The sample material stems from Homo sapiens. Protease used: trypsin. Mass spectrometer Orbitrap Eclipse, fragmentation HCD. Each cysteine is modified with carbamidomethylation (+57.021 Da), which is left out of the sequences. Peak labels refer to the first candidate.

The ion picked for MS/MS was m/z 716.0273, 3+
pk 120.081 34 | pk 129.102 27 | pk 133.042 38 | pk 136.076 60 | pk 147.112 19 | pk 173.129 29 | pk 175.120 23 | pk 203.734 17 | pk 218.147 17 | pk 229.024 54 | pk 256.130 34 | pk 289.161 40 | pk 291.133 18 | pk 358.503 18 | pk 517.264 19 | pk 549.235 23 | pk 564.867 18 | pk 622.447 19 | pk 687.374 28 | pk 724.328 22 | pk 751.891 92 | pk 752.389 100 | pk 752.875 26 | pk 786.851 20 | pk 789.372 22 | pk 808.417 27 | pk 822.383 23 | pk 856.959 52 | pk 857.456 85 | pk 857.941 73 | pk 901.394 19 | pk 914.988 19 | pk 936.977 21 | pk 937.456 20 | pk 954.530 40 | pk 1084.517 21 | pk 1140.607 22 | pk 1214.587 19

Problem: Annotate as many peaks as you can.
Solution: 133.042 immonium C(cam); 175.120 y1; 256.130 b3-H2O; 289.161 y2; 517.264 y4; 687.374 y6; 751.891 y15++; 752.389 y15++ iso1; 808.417 y16++; 856.959 y17++; 857.456 y17++ iso1; 936.977 y18++; 954.530 y9; 1140.607 y11

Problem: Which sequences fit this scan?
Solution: SSVCPLPAGHGEPGIAVLDNR
ID confidence: 0.99
Next best: -

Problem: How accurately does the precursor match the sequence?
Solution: theoretical_mz=716.0285; error=-1.7 ppm.

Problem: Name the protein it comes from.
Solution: Kelch-like protein 22 (KLHL22, Q53GT1), residues 525 to 545.